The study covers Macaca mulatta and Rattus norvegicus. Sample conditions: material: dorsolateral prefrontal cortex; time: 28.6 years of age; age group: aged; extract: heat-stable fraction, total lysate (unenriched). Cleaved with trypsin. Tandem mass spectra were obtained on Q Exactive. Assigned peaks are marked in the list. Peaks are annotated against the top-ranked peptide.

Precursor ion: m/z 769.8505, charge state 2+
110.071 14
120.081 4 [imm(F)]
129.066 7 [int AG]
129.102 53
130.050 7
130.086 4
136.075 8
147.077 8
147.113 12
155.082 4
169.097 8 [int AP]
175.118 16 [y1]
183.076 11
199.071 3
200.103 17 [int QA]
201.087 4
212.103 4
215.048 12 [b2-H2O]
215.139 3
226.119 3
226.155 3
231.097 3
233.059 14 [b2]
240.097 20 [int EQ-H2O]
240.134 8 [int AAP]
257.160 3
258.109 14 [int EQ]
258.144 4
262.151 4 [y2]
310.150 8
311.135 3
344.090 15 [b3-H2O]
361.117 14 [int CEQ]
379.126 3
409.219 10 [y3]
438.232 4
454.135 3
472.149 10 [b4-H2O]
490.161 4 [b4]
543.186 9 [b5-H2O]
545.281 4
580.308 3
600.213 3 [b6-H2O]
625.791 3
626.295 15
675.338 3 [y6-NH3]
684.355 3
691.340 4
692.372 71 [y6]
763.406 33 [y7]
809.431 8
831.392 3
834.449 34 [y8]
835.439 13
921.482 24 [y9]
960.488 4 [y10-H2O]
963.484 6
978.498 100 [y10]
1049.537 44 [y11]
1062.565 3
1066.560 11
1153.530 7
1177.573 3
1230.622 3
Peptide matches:
1. ECEQAGSAAPSVFSR: 99%
PTMs: none
Mass error: +2.2 ppm
Bonds covered: 10 of 14
Organism: Macaca mulatta
Measured neutral mass: 1537.686 Da